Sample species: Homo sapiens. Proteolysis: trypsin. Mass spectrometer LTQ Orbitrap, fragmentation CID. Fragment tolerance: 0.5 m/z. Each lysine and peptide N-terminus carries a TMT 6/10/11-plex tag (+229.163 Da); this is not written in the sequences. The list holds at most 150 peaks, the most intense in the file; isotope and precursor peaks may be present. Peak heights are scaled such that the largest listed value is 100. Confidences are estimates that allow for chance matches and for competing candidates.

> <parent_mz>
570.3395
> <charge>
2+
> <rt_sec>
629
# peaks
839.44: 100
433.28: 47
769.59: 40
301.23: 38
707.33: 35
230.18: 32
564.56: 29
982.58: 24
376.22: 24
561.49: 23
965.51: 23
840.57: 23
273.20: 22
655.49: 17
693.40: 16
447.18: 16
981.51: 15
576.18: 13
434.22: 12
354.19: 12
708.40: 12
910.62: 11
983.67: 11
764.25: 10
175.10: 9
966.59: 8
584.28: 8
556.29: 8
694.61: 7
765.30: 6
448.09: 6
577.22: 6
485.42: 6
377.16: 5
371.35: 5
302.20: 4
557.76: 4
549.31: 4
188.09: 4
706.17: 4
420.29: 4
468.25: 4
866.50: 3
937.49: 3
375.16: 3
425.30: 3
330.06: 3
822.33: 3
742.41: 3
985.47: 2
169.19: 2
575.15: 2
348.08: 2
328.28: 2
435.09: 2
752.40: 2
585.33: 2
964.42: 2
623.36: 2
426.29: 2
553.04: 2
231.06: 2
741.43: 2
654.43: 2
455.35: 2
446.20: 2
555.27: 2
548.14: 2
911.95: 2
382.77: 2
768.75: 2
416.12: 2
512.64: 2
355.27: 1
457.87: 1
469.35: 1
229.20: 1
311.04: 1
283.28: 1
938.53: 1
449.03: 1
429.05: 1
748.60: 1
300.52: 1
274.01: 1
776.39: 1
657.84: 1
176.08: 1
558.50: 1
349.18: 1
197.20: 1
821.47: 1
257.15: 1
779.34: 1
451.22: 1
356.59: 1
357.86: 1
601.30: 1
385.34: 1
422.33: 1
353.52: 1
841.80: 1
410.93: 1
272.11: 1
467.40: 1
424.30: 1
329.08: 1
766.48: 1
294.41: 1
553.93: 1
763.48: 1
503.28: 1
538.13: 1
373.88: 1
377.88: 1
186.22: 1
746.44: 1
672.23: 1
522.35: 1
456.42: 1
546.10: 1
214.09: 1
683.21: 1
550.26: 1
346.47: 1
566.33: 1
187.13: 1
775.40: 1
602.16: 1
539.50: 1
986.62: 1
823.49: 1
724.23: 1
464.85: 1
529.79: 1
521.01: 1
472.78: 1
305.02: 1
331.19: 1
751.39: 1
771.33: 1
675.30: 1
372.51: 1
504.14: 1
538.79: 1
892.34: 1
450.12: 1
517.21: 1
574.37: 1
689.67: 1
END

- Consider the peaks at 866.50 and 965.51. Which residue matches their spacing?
  Subtraction gives 99.01, which matches the residue mass of valine (V) (99.07).

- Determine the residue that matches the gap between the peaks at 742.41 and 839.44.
  Here the gap is 97.03, a match for proline (P) with its residue mass of 97.05.

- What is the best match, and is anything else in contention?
  APSVANPVR
How sure: near certain
Also possible: none in contention

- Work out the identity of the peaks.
  175.10 y1 +R; 371.35 y3 +PV; 742.41 y7; 839.44 y8 +P; 420.29 y8²⁺; 301.23 b1 +A; 584.28 b4 +PSV; 769.59 b6 +AN; 866.50 b7 +P; 965.51 b8 +V; 354.19 y3-NH3; 752.40 b6-NH3; 273.20 a1; 655.49 y6 or b5; 561.49 precursor-H2O²⁺; 355.27 y3-NH3 13C; 372.51 y3 13C; 585.33 b4 13C; 840.57 y8 13C; 966.59 b8 13C

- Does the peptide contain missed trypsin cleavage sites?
  No missed cleavages.